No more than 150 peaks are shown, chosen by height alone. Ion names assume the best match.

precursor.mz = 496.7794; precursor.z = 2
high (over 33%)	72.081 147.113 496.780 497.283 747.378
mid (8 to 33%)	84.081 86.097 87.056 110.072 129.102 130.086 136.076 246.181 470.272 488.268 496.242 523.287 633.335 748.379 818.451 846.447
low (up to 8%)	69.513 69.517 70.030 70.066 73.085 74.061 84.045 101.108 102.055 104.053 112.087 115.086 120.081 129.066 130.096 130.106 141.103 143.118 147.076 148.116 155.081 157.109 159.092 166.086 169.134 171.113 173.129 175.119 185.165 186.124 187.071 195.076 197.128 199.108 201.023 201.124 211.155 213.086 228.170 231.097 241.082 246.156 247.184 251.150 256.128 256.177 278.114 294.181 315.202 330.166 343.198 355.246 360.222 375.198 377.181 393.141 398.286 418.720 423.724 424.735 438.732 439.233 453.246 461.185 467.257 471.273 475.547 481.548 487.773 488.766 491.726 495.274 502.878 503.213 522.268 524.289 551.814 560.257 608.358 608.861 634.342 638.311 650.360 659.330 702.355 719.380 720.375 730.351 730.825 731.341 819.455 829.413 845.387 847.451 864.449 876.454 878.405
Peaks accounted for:
- imm V, 72.081
- imm V 13C, 73.085
- imm K-NH3, 84.081
- imm N, 87.056
- imm K, 101.108
- imm R-NH3, 112.087
- y1-H2O, 129.102
- y1-NH3, 130.086
- y1-H2O 13C, 130.106
- imm Y, 136.076
- y1, 147.113
- y1 13C, 148.116
- y2-H2O, 228.170
- y2, 246.181
- y2 13C, 247.184
- b2, 256.177
- internal-YN, 278.114
- y3-NH3, 343.198
- b3, 355.246
- y3, 360.222
- internal-YNV, 377.181
- internal-DYN, 393.141
- b7²⁺, 423.724
- b4-NH3, 453.246
- b4, 470.272
- b4 13C, 471.273
- precursor-H2O²⁺, 487.773
- precursor-NH3²⁺, 488.268
- precursor-NH3²⁺ 13C, 488.766
- precursor²⁺, 496.780
- precursor²⁺ 13C, 497.283
- y4, 523.287
- y4 13C, 524.289
- b5, 633.335
- b5 13C, 634.342
- y5, 638.311
- a6, 719.380
- b6-NH3, 730.351
- b6, 747.378
- b6 13C, 748.379
- a7, 818.451
- a7 13C, 819.455
- b7-NH3, 829.413
- b7, 846.447
- b7 13C, 847.451
First choice: RVVDYNVK - 0.99
Modified residues: none
Chemical formula: C44H73N13O13
Mass error: -0.8 ppm
Intensity explained: 81%
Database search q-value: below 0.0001

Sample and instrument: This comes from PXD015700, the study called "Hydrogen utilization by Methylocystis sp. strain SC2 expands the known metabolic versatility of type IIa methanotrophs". Biological source: Methylocystis hydrogenophila. Experimental condition: strain: SC2; material: cells. Digestion: trypsin. These spectra were measured on Q Exactive.